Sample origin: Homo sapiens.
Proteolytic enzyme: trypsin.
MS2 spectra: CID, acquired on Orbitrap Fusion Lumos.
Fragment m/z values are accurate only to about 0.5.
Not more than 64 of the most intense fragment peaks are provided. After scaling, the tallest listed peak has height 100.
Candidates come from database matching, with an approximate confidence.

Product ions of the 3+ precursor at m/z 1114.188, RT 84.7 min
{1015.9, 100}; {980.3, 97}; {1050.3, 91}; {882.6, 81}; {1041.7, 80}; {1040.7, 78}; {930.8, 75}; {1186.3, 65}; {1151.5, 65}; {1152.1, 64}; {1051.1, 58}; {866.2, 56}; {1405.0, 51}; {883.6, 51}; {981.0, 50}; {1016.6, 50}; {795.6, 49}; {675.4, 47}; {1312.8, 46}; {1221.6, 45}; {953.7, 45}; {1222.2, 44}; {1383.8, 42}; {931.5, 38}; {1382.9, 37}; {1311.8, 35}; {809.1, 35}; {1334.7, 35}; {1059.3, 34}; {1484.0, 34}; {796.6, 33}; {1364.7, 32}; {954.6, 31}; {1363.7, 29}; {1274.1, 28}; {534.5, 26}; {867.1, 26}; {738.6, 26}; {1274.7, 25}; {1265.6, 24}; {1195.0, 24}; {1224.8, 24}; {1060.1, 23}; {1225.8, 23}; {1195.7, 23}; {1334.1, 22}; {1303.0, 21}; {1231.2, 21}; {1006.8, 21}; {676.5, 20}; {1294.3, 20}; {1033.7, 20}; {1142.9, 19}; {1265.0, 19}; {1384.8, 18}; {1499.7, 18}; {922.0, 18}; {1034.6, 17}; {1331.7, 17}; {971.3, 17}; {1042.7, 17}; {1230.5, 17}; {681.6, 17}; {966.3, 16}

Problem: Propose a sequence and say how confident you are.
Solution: (+229.16)-DSQDASAEQSDHDDEVASLASASGGFGTK(+229.16) (0.99)

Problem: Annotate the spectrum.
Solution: 534.5 = y3+; 675.4 = b4+; 676.5 = b4+ isotope; 681.6 = y4+; 738.6 = y5+; 795.6 = y6+; 866.2 = b14++; 882.6 = y7+; 883.6 = y7+ isotope; 930.8 = b15++; 953.7 = y8+; 954.6 = y8+ isotope; 980.3 = b16++; 1015.9 = b17++; 1016.6 = b8-NH3+; 1033.7 = b8+; 1040.7 = y9+; 1059.3 = b18++; 1151.5 = b20++; 1195.0 = b21++; 1224.8 = y11+; 1225.8 = y11+ isotope; 1230.5 = b22++; 1311.8 = y12+; 1363.7 = b11+; 1382.9 = y13+

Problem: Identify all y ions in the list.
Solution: y3, y4, y5, y6, y7, y8, y9, y11, y12 and y13.

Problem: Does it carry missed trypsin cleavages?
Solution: Count: 0.

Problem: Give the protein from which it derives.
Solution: Enhancer of mRNA-decapping protein 4 (EDC4, Q6P2E9), residues 870 to 898.

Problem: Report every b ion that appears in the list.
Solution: b4, b8, b11, b14, b15, b16, b17, b18, b20, b21 and b22.